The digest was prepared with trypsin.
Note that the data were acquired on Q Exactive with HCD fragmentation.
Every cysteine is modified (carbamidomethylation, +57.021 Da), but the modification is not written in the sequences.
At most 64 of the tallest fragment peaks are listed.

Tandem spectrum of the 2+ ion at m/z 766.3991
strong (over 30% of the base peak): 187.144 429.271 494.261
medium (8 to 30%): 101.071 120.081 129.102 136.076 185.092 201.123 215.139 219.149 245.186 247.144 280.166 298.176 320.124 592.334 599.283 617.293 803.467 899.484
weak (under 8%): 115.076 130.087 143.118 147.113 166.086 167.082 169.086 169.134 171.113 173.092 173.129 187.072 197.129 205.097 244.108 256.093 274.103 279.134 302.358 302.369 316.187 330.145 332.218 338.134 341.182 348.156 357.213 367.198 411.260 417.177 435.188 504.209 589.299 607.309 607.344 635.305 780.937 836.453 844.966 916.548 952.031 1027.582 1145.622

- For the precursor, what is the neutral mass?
  It comes to 1530.784 Da, via (m/z − 1.00728) × 2.

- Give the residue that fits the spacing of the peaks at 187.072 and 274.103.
  For a gap of 87.031, the match is serine (S), with residue mass 87.032.

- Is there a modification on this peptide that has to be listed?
  No.

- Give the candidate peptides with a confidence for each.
  GESIDNLPVIPSYK - fairly confident, 90%

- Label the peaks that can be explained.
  {"129.10": "y1-H2O", "130.09": "y1-NH3", "136.08": "imm. Y", "147.11": "y1", "187.07": "b2", "256.09": "b3-H2O", "274.10": "b3", "494.26": "y4", "607.34": "y5", "803.47": "y7", "916.55": "y8", "1145.62": "y10"}